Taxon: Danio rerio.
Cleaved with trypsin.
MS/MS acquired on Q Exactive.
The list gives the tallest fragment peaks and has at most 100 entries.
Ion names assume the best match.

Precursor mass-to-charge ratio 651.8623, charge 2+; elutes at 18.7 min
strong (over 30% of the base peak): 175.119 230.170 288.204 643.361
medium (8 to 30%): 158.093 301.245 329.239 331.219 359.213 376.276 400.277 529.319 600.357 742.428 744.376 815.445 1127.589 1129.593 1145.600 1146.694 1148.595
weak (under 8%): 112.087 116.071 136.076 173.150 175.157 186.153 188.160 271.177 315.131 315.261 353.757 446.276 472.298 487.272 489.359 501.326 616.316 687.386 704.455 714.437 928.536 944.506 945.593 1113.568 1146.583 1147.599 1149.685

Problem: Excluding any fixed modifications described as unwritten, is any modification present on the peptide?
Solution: Yes, it is modified: a TMT 6/10/11-plex tag on the N-terminus.

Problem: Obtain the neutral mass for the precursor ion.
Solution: Applying (m/z − 1.00728) × 2 yields 1301.710 Da.

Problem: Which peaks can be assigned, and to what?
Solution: 175.12 y1 +R, 288.20 y2 +L, 446.28 y4 +SA, 359.21 b1 +(+229.16)-E, 487.27 b2 +Q, 616.32 b3 +E, 744.38 b4 +Q, 158.09 y1-NH3, 271.18 y2-NH3, 331.22 a1, 643.36 prec-NH3^2, 112.09 immonium R-NH3, 230.17 whole tag

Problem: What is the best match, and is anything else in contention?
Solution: (+229.16)-EQEQLSALR, probability 99%

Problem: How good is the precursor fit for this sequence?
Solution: Calculation gives m/z 651.8644, hence an error of -3.2 ppm.

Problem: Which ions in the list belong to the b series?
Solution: b1, b2, b3 and b4.

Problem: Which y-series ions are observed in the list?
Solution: y1, y2 and y4.